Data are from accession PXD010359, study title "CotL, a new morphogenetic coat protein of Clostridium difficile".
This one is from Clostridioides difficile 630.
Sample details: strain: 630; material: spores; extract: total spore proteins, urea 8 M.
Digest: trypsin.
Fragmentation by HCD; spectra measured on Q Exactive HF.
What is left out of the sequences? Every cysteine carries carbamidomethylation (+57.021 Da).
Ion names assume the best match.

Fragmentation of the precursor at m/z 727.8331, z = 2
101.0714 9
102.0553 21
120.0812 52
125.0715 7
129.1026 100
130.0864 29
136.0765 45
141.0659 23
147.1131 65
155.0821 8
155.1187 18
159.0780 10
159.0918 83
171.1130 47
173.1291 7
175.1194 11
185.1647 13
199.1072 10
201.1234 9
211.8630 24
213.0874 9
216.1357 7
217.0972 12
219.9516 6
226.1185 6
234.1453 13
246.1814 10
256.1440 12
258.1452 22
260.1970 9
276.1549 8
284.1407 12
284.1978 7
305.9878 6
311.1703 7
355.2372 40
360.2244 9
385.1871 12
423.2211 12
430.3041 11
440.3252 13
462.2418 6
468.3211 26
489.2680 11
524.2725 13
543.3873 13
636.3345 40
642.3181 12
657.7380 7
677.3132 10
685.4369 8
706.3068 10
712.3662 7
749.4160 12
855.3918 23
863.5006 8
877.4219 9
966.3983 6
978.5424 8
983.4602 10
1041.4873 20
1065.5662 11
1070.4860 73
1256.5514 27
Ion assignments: 147.1131 is y1+, 276.1549 is y2+, 423.2211 is y3+, 524.2725 is y4+, 855.3918 is y7+, 983.4602 is y8+, 1070.4860 is y9+, 1256.5514 is y10+, 677.3132 is y11++, 199.1072 is b2+, 385.1871 is b3+, 129.1026 is y1-H2O+, 130.0864 is y1-NH3+, 258.1452 is y2-H2O+, 171.1130 is a2+, 256.1440 is int(PW-CO), 284.1407 is int(PW), 101.0714 is Imm-Q, 102.0553 is Imm-E, 120.0812 is Imm-F, 159.0918 is Imm-W
Rank 1: TPWSQEAMTFEK
Chance of being right: 99%
Modified residues: none
Molecular formula: C65H95N15O21S
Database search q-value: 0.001
Species: Clostridioides difficile
Specificity: one end was not made by the enzyme
Residues whose order the peaks leave open: E6-M8